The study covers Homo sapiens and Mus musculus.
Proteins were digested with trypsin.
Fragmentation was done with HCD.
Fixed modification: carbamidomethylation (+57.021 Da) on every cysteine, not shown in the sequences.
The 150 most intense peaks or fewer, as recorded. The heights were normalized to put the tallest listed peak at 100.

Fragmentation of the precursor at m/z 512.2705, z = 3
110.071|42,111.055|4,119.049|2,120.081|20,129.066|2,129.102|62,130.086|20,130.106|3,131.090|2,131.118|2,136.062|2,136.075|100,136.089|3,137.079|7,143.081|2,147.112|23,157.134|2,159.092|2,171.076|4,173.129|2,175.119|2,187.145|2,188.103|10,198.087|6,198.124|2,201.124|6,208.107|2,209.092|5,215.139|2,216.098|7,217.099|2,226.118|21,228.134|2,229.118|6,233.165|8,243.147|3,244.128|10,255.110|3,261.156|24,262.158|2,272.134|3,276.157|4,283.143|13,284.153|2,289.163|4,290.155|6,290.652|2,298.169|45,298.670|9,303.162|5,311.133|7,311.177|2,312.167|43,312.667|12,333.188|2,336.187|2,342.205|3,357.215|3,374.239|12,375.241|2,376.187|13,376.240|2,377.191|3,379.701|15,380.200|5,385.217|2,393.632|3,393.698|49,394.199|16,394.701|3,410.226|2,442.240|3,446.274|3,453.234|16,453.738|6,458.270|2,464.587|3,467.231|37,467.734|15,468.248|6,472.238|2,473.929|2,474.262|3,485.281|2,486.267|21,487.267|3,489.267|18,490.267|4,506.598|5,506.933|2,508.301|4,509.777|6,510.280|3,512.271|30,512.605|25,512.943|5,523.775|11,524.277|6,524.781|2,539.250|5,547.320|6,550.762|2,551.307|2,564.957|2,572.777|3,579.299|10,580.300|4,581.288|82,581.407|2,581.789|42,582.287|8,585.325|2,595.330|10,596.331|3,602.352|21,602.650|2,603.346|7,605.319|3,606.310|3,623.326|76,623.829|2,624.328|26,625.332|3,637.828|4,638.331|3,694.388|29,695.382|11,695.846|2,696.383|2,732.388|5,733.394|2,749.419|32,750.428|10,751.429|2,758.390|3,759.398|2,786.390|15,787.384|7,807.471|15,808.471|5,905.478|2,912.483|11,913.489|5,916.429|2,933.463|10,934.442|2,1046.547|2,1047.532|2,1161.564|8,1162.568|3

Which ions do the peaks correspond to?
ion	m/z
y1	147.11
y2	261.16
y3	374.24
y4	489.27
y5	602.35
y6	749.42
y7	912.48
y11³⁺	473.93
b2	272.13
b3	385.22
b4	486.27
b5	623.33
b5²⁺	312.17
b6	786.39
b6²⁺	393.70
b7	933.46
b7²⁺	467.23
b8	1046.55
b8²⁺	523.78
b9	1161.56
b9²⁺	581.29
b10²⁺	637.83
y1-H2O	129.10
y1-NH3	130.09
y2-H2O	243.15
y2-NH3	244.13
y3-NH3	357.22
y4-NH3	472.24
y5-NH3	585.33
y6-NH3	732.39
b2-NH3	255.11
b5-H2O	605.32
b5-H2O²⁺	303.16
b7-NH3	916.43
b9-NH3²⁺	572.78
a4	458.27
a5	595.33
a6	758.39
p-NH3³⁺	506.60
p³⁺	512.27
internal IT-CO	187.15
internal ID-CO	201.12
internal IT	215.14
internal LN	228.13
internal ID	229.12
internal IDL	342.21
internal FID	376.19
internal RITH	508.30
internal YFID	539.25
Imm-H	110.07
Imm-F	120.08
Imm-Y	136.08
y1-H2O iso1	130.11
y1-NH3 iso1	131.09
Imm-Y iso1	137.08
y2 iso1	262.16
b5²⁺ iso1	312.67
y3 iso1	375.24
internal FID iso1	377.19
b6²⁺ iso1	394.20
b6²⁺ iso2	394.70
b7²⁺ iso1	467.73
b4 iso1	487.27
y4 iso1	490.27
p-NH3³⁺ iso1	506.93
p³⁺ iso1	512.61
p³⁺ iso2	512.94
b8²⁺ iso1	524.28
b8²⁺ iso2	524.78
b9²⁺ iso1	581.79
b9²⁺ iso2	582.29
a5 iso1	596.33
b5 iso1	624.33
b5 iso2	625.33
b10²⁺ iso1	638.33
y6-NH3 iso1	733.39
y6 iso1	750.43
y6 iso2	751.43
a6 iso1	759.40
y7 iso1	913.49
b9 iso1	1162.57

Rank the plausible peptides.
DRITHYFIDLNK (high)